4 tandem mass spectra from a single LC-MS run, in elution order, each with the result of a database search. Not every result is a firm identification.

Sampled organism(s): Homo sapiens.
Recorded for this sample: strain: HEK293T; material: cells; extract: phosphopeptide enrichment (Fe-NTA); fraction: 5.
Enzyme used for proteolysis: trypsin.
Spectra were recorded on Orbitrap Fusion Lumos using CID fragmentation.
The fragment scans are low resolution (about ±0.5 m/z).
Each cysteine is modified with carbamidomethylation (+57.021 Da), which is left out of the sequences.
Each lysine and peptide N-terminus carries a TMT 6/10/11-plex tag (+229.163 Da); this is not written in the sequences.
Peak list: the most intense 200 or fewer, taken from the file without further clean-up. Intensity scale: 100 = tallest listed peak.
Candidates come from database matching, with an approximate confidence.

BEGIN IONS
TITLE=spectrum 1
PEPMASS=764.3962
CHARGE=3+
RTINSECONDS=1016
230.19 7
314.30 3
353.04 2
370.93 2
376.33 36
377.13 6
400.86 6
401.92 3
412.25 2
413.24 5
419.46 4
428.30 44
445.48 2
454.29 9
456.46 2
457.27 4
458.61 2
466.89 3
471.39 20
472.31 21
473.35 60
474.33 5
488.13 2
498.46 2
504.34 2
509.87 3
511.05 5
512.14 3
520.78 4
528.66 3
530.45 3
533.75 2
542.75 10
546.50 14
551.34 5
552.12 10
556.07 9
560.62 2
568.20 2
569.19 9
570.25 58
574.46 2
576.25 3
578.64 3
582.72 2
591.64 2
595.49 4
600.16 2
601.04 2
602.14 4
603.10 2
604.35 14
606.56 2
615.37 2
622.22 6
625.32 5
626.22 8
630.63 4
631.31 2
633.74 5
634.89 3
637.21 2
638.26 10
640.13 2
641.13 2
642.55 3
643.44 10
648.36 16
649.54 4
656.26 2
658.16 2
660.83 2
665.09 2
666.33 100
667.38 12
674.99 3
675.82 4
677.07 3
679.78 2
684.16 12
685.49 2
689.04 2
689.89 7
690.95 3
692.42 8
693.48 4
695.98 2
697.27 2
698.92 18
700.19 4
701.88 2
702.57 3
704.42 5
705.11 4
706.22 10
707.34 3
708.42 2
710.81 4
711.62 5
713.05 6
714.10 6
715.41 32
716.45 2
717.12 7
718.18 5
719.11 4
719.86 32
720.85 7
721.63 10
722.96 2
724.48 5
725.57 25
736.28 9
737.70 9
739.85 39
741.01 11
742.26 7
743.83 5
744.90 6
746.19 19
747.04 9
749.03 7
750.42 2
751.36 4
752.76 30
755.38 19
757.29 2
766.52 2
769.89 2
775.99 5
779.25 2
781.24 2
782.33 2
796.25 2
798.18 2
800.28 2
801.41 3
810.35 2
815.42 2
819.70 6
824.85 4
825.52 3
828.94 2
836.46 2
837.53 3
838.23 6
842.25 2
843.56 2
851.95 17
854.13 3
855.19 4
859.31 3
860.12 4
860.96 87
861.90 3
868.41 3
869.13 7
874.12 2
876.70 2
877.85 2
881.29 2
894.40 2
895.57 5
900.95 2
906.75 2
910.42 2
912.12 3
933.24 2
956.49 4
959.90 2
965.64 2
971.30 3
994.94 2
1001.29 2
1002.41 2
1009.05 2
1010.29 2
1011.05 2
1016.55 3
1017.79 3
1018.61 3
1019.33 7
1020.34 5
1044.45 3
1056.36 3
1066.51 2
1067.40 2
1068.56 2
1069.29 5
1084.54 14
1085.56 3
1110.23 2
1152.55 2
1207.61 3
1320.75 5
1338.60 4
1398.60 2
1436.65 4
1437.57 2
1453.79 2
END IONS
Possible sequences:
1. RGSLPDTQPSQGPST(ph)PK	moderate, 80%
2. RGSLPDTQPSQGPS(ph)TPK	very low, 20%
Source protein: Kinesin-like protein KIF18B (KIF18B, Q86Y91)
Protein's organism: Homo sapiens
Annotation, assuming the first:
376.33  y1
473.35  y2
556.07  y8^2
1207.61  y9
604.35  y9^2
428.30  b6^2
956.49  b7
1084.54  b8
542.75  b8^2
698.92  b11^2
837.53  b6-18
860.96  b15-98^2
643.44  b4 or y4-98
474.33  y2+i
1085.56  b8+i

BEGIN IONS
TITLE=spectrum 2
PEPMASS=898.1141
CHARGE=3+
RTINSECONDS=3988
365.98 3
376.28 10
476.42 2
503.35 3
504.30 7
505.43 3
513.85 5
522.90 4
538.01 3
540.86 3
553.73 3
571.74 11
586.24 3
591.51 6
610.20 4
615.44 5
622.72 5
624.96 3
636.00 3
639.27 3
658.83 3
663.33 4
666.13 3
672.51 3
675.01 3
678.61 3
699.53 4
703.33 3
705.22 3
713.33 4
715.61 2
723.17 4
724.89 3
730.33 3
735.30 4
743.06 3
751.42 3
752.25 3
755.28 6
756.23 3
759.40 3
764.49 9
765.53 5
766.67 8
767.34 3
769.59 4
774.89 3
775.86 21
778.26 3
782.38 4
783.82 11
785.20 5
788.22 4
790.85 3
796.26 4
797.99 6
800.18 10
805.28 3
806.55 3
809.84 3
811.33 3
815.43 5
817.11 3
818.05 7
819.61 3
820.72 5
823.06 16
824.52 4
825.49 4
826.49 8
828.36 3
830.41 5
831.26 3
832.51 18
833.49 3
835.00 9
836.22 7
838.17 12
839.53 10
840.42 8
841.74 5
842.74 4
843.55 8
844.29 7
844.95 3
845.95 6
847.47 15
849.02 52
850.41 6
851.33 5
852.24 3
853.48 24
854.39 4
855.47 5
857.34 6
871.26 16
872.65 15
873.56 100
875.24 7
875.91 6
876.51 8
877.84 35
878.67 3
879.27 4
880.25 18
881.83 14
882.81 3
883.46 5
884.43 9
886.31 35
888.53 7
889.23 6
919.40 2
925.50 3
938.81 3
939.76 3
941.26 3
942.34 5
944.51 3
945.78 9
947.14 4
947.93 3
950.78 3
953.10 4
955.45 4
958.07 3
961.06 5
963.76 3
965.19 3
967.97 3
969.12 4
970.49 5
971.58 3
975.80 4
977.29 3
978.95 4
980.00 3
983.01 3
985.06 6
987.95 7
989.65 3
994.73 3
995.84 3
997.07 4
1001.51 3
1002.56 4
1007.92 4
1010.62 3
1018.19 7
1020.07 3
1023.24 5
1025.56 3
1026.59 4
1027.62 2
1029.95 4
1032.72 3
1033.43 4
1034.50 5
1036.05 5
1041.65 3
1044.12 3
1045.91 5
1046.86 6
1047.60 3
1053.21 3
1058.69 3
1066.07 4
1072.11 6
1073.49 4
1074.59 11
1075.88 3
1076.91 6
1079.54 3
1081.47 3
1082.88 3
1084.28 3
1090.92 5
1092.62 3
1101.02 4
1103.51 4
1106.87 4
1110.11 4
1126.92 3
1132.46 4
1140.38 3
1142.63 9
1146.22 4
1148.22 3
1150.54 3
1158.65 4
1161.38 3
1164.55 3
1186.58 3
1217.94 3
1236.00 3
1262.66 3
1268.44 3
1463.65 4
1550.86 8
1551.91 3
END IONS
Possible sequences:
1. VSITSEVESTSNSPSSSS(ph)LQK	low, 55%
2. VSITSEVESTSNSPSSS(ph)SLQK	very low, 35%
Source protein: Copper-transporting ATPase 1 (ATP7A, Q04656)
Protein's organism: Homo sapiens
Annotation, assuming the first:
376.28  y1
504.30  y2
871.26  y5
1142.63  y8
571.74  y8^2
1074.59  b8
1262.66  b10
1463.65  b12
1550.86  b13
775.86  b13^2
853.48  y5-18
945.78  b7 or b17-18^2
505.43  y2+i
1551.91  b13+i

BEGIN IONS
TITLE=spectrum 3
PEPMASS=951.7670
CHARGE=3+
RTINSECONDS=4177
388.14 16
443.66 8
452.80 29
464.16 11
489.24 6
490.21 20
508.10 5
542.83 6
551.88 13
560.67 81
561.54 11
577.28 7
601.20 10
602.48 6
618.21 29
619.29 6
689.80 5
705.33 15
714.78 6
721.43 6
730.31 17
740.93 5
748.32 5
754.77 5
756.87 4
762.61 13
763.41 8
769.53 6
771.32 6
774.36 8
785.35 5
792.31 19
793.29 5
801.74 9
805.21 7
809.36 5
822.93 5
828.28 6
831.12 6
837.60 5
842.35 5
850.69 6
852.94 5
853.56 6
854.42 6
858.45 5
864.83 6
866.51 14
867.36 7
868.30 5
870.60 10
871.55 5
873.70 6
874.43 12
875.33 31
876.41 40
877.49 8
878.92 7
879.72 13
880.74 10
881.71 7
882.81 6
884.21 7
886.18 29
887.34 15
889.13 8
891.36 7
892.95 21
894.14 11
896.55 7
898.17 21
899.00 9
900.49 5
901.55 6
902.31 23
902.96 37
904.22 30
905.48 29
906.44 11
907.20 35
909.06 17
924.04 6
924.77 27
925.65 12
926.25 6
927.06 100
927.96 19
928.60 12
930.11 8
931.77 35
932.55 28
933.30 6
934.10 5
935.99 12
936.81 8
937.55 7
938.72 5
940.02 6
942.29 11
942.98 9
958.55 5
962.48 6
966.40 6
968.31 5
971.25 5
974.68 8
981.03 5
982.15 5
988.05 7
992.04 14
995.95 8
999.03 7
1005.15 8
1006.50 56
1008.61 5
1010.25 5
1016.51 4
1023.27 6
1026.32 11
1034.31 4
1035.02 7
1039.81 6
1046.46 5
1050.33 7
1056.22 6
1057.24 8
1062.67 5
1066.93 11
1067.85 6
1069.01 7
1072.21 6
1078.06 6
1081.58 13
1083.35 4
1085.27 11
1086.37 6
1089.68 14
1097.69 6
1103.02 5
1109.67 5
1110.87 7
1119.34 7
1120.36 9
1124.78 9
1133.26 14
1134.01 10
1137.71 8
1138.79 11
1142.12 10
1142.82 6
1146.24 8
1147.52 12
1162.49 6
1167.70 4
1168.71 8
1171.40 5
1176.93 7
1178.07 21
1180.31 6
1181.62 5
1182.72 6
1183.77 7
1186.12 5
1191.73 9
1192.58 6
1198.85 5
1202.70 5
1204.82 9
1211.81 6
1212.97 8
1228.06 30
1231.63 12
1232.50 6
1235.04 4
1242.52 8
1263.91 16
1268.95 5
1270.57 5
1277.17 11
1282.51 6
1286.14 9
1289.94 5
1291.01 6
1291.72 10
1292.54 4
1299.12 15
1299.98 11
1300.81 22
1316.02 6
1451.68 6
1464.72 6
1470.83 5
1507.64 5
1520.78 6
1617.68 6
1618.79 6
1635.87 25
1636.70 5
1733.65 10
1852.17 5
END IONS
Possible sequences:
1. AYLQSITPQGYS(ph)DSEERESMPR	high, 95%
PTMs: phosphorylation on S12
Formula: C115[13C]4H187N31[15N]O45PS
Source protein: Zinc finger E-box-binding homeobox 2 (ZEB2, O60315)
Protein's organism: Homo sapiens
Annotation:
490.21  y4
388.14  y6^2
904.22  y7
452.80  y7^2
1120.36  y9
560.67  y9^2
924.77  y15^2
1138.79  y19^2
1277.17  y21^2
464.16  b2
577.28  b3
705.33  b4
792.31  b5
905.48  b6
1006.50  b7
1231.63  b9
1451.68  b11
1733.65  b13
1291.72  b20^2
601.20  y5-18
875.33  y15-98^2
1228.06  y21-98^2
1520.78  b12-98
1069.01  b17-98^2
1242.52  b20-98^2
1291.01  b21-98^2
793.29  b5+i
906.44  b6+i
1232.50  b9+i

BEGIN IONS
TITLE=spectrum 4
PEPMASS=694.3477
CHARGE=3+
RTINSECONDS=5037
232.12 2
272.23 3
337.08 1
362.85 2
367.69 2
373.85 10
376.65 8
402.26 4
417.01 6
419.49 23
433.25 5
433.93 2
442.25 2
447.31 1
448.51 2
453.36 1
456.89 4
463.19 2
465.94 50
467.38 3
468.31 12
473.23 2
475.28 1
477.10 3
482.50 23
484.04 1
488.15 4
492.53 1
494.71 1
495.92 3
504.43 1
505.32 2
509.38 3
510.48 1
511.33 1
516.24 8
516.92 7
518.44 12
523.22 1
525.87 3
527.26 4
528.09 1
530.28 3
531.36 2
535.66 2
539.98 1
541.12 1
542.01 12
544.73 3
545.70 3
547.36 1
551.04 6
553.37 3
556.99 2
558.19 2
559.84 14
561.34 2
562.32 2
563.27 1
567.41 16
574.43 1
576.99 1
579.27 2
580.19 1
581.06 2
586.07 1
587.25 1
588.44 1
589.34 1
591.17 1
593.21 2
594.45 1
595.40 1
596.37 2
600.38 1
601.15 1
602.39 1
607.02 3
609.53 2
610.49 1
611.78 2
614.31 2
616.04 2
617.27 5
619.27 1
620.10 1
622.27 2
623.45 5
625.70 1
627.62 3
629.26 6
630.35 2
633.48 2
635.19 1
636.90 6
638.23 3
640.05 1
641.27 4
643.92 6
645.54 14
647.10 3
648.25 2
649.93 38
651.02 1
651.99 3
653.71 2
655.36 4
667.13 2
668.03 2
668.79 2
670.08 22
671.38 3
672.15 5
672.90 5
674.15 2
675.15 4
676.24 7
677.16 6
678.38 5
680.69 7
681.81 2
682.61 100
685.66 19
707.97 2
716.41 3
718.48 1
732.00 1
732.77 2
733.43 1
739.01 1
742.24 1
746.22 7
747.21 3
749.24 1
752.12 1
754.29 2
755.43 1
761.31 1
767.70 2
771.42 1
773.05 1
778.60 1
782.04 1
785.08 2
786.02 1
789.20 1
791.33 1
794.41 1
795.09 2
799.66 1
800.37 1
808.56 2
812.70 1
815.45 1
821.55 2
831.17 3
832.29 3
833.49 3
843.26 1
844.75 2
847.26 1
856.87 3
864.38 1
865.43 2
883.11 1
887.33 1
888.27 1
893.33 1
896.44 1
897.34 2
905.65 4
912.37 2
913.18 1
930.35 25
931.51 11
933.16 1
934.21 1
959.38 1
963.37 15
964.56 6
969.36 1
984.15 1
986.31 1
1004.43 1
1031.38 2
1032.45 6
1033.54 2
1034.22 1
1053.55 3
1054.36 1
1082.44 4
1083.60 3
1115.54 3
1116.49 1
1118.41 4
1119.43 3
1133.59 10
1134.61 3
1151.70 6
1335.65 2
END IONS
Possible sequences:
1. IVSGS(ph)PISTPSPS(ph)PLPR	moderate, 75%
2. IVS(ph)GSPISTPSPS(ph)PLPR	very low, 20%
Source protein: YEATS domain-containing protein 2 (YEATS2, Q9ULM3)
Protein's organism: Homo sapiens
Annotation, assuming the first:
272.23  y2
746.22  y6
373.85  y6^2
930.35  y8
465.94  y8^2
516.24  y9^2
1118.41  y10
559.84  y10^2
963.37  b7
655.36  b5-98
376.65  b6-98^2
865.43  b7-98
1053.55  b9-98
527.26  b9-98^2
482.50  y4 or b7^2
567.41  y11-98^2 or b9-18^2
1133.59  y11-98 or b9-18
747.21  y6+i
931.51  y8+i
964.56  b7+i
1054.36  b9-98+i
1119.43  y10+i